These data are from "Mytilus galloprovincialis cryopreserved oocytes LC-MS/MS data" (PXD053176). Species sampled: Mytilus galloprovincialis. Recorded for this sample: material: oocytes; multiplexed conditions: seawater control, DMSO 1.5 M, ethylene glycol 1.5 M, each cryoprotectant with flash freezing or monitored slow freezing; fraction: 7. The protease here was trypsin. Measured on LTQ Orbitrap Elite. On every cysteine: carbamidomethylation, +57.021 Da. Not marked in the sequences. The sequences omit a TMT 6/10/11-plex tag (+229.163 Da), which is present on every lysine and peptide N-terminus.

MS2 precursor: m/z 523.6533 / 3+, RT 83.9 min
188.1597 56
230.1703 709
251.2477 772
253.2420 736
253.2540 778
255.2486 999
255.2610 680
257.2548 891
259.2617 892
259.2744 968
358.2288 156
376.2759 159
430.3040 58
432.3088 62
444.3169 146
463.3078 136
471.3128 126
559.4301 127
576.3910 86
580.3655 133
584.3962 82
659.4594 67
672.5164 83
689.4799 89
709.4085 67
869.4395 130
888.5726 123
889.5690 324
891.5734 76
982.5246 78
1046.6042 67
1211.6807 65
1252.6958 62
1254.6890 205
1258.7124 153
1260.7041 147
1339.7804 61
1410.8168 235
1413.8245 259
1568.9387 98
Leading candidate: KICEGFK - strong
Molecular formula: C63[13C]12H124N13[15N]3O17S | Monoisotopic mass: 1567.9365 Da | Precursor error: +1.0 ppm | Bond coverage: 6 of 6 | Source protein: V-type proton ATPase subunit a (MGAL_10B027985, A0A8B6DAR5) | Organism: Mytilus galloprovincialis | Neutral mass: 1567.938 Da | Residues whose order the peaks leave open: none
Assignments: 230.1703 [intact tag], 376.2759 [y1], 559.4301 [a1], 580.3655 [y3], 672.5164 [a2], 709.4085 [y4], 869.4395 [y5], 982.5246 [y6], 1046.6042 [b5], 1568.9387 [prec]